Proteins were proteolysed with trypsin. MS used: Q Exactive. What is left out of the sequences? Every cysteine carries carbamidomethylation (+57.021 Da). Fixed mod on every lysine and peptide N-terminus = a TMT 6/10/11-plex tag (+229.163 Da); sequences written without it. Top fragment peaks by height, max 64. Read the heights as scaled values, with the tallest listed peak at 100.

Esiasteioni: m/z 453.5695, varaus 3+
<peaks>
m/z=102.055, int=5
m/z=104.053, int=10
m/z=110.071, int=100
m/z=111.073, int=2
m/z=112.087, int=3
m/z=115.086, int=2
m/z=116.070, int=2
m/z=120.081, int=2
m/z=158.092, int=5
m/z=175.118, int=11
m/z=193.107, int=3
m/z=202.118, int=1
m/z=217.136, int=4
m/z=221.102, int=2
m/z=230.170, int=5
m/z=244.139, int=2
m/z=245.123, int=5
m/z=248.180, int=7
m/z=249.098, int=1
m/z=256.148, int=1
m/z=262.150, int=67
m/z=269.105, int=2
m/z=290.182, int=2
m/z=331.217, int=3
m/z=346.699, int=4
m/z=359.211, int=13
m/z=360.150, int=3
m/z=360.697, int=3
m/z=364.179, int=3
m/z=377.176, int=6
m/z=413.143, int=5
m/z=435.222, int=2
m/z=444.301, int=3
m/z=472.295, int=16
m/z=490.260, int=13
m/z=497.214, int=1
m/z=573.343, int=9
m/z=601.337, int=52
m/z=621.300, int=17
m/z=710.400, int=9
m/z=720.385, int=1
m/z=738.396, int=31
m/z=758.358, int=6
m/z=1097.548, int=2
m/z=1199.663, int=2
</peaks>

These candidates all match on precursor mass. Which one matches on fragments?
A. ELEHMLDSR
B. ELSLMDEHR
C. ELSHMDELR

A fits best. Count the b and y ions that match: 12 for A, 3 for B and 3 for C.

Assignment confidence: secure
Fragment annotation: 110.071 (imm. H); 262.150 (y2); 601.337 (b3); 738.396 (b4); 621.300 (y5); 472.295 (b2); 490.260 (y4); 359.211 (b1); 175.118 (y1); 104.053 (imm. M); 573.343 (a3); 710.400 (a4); 377.176 (y3); 758.358 (y6); 102.055 (imm. E); 245.123 (y2-NH3); 230.170 (whole tag); 158.092 (y1-NH3); 112.087 (imm. R-NH3); 444.301 (a2); 331.217 (a1); 360.150 (y3-NH3); 360.697 (b4-H2O++); 111.073 (imm. H 13C); 435.222 (b5++); 269.105 (int HM); 1097.548 (b7); 244.139 (y2-H2O); 720.385 (b4-H2O); 497.214 (int HMLD)